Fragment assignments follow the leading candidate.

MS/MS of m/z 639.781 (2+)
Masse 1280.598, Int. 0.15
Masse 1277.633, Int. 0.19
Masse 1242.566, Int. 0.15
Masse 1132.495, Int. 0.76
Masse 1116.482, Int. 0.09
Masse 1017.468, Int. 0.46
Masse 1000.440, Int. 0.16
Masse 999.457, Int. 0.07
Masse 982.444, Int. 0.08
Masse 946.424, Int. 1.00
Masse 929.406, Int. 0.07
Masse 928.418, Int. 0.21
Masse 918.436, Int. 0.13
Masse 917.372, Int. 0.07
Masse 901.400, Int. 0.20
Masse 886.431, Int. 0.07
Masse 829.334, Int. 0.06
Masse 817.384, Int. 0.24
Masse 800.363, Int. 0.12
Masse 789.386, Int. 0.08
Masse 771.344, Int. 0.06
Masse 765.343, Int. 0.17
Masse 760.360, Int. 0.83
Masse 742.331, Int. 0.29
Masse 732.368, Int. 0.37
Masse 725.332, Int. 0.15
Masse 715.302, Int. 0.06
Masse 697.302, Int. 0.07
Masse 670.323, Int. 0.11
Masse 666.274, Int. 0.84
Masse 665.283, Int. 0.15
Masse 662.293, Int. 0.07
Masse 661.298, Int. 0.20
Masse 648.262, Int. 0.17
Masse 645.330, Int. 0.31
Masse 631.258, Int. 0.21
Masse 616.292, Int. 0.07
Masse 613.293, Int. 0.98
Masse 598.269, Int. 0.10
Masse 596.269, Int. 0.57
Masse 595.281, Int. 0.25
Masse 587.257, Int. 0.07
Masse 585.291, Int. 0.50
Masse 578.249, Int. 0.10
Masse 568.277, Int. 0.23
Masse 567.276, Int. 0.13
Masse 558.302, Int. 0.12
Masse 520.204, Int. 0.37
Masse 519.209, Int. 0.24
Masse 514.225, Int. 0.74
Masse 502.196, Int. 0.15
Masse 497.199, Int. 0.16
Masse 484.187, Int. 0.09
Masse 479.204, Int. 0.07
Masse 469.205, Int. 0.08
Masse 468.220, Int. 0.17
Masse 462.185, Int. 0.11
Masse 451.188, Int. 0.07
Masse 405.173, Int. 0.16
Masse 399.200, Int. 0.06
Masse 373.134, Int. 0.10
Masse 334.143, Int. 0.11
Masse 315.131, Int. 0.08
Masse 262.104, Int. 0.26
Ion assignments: 262.104 [y2], 462.185 [y4], 519.209 [y5], 666.274 [y6], 765.343 [y7], 399.200 [b3], 514.225 [b4], 613.293 [b5], 760.360 [b6], 817.384 [b7], 946.424 [b8], 1017.468 [b9], 1132.495 [b10], 315.131 [y3-H2O], 648.262 [y6-H2O], 497.199 [b4-NH3], 595.281 [b5-H2O], 596.269 [b5-NH3], 800.363 [b7-NH3], 928.418 [b8-H2O], 929.406 [b8-NH3], 999.457 [b9-H2O], 1000.440 [b9-NH3], 732.368 [a6], 789.386 [a7], 918.436 [a8], 334.143 [int FGE], 373.134 [int GEAD]
Match: [+27.9949]-KQNDVFGEADQ, 0.50 / K[+27.9949]QNDVFGEADQ, 0.15
Observed mass: 1277.547 Da

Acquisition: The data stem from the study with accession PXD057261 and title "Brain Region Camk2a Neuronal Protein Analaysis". Biological source: Mus musculus. Proteins were proteolysed with trypsin. Mass spectrometer used: timsTOF Pro.